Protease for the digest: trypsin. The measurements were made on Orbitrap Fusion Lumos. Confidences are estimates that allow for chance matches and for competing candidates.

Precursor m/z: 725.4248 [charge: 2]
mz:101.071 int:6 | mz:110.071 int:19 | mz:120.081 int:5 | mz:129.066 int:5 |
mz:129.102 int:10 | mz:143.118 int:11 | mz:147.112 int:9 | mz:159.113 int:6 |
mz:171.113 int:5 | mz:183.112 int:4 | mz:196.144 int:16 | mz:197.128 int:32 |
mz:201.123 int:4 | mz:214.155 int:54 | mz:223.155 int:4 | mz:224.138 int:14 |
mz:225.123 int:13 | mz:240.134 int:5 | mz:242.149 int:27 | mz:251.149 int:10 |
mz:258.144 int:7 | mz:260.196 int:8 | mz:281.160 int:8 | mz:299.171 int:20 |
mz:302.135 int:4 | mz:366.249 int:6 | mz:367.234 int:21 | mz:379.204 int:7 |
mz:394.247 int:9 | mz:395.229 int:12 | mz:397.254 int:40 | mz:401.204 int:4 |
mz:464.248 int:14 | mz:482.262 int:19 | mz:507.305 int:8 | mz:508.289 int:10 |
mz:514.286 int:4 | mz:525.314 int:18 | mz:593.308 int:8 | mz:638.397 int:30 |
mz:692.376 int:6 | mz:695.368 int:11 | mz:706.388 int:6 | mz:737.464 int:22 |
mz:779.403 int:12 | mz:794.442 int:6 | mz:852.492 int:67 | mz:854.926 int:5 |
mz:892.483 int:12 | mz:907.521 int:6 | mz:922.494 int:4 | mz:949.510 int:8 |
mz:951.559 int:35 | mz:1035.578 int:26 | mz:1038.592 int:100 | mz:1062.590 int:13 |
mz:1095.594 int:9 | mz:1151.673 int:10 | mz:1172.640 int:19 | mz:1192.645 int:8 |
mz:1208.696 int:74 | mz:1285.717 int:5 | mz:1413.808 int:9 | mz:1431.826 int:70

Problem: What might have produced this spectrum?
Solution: QLGLSVDVLQHLK
Probability: 0.99

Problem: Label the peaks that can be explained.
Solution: 147.112 -> y1, 260.196 -> y2, 397.254 -> y3, 525.314 -> y4, 638.397 -> y5, 737.464 -> y6, 852.492 -> y7, 951.559 -> y8, 1038.592 -> y9, 1151.673 -> y10, 1208.696 -> y11, 242.149 -> b2, 299.171 -> b3, 129.102 -> y1-H2O, 507.305 -> y4-H2O, 508.289 -> y4-NH3, 224.138 -> b2-H2O, 225.123 -> b2-NH3, 281.160 -> b3-H2O, 394.247 -> b4-H2O, 395.229 -> b4-NH3, 482.262 -> b5-NH3, 695.368 -> b7-H2O, 794.442 -> b8-H2O, 907.521 -> b9-H2O, 1035.578 -> b10-H2O, 1172.640 -> b11-H2O, 1285.717 -> b12-H2O, 101.071 -> a1, 214.155 -> a2, 143.118 -> int LG-CO, 171.113 -> int LG, 183.112 -> int LS-H2O, 201.123 -> int LS, 223.155 -> int HL-CO, 240.134 -> int GLS-H2O, 251.149 -> int HL, 258.144 -> int GLS, 302.135 -> int SVD, 401.204 -> int SVDV, 110.071 -> imm. H

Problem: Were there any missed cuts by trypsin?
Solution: Zero.

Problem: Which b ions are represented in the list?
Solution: b2 and b3.

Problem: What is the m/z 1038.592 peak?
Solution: m/z 1038.592 represents y9, namely the last 9 residues (SVDVLQHLK), charge 1+.

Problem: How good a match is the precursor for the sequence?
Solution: With a calculated m/z of 725.4248, the error comes to 0.0 ppm.